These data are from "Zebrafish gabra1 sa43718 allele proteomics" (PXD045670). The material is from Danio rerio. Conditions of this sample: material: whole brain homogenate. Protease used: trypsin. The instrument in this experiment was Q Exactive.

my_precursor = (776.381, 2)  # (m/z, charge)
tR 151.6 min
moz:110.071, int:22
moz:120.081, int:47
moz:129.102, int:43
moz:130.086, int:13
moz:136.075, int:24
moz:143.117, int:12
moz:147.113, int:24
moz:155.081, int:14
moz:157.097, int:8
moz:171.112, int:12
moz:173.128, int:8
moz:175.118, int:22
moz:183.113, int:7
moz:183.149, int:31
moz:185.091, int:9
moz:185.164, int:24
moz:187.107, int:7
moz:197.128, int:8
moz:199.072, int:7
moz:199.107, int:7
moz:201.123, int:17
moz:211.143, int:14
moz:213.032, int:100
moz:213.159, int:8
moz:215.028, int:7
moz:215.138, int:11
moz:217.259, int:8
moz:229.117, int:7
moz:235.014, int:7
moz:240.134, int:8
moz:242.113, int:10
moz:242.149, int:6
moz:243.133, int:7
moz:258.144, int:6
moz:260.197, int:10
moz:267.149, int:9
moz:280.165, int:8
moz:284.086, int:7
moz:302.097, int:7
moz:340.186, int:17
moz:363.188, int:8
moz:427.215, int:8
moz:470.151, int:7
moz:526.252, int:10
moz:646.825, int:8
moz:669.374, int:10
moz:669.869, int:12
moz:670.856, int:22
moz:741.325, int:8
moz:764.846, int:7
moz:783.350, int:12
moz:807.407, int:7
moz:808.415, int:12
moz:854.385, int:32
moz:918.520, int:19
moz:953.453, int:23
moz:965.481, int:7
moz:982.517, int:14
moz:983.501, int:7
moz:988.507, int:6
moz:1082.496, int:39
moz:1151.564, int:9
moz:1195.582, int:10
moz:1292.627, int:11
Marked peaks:
m/z 129.102: y1-18
m/z 130.086: y1-17
m/z 136.075: imm Y
m/z 147.113: y1
m/z 155.081: b2-18
m/z 242.113: b3-18
m/z 258.144: y2-18
m/z 340.186: int. PIE
m/z 363.188: y3
m/z 427.215: int. SPIE
m/z 526.252: y4
m/z 646.825: y11^2
m/z 783.350: y6
m/z 854.385: y7
m/z 953.453: y8
m/z 1082.496: y9
m/z 1195.582: y10
m/z 1292.627: y11
Proposed peptide: ATSPIEVAEQYSEK
Est. probability: 99%
Molecular formula: C67H106N16O26
Intensity explained: 33%
Protein's organism: Danio rerio